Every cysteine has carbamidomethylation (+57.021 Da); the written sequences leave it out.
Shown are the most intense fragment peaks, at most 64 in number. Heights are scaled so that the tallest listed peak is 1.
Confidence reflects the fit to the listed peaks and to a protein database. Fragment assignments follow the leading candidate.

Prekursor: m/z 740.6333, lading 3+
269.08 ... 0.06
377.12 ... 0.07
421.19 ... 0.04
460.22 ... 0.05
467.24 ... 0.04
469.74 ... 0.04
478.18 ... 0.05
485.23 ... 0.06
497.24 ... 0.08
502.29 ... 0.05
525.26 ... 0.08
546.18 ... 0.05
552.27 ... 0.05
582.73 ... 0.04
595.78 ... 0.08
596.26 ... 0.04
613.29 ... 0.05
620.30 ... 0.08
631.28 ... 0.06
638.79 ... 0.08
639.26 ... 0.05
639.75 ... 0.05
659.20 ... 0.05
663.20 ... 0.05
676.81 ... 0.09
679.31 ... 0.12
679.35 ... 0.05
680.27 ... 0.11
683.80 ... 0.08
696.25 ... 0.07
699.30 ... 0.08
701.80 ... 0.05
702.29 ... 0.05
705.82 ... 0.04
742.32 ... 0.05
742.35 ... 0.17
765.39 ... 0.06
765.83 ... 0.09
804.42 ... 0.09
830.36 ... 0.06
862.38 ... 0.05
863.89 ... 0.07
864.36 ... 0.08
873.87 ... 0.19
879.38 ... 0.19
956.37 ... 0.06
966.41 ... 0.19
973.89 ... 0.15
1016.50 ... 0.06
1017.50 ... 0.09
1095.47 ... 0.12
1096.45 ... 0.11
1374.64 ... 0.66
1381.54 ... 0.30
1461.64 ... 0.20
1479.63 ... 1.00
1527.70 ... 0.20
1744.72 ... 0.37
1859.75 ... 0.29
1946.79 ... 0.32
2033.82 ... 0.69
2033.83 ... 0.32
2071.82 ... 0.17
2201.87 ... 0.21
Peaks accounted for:
467.24	y7^2+
1744.72	y14
1859.75	y15
1946.79	y16
973.89	y16^2+
2033.82	y17
702.29	y18^3+
864.36	y14-NH3^2+
Possible peptides:
1) DASSDSEYDSDDDRTKEER, probability 90%
Molecular formula: C85H130N26O44
Theoretical neutral mass: 2218.8734 Da
Precursor error: +2.1 ppm
Matched intensity: 23%
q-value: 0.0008
Source protein: Eukaryotic translation initiation factor 5B (Eif5b, Q05D44)
Residues: 582-600
Organism: Mus musculus
Measured neutral mass: 2218.878 Da
Order taken from the database: S6-D12, D13-R19

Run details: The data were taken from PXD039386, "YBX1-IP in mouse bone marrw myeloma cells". organism=Mus musculus. Experimental condition: material: bone marrow myeloma cells; treatment: immunoprecipitation with anti-YBX1 antibody; extract: YBX1 immunoprecipitate, in-gel trypsin digest. The digest was prepared with trypsin. Instrument and fragmentation method: Q Exactive HF, CID.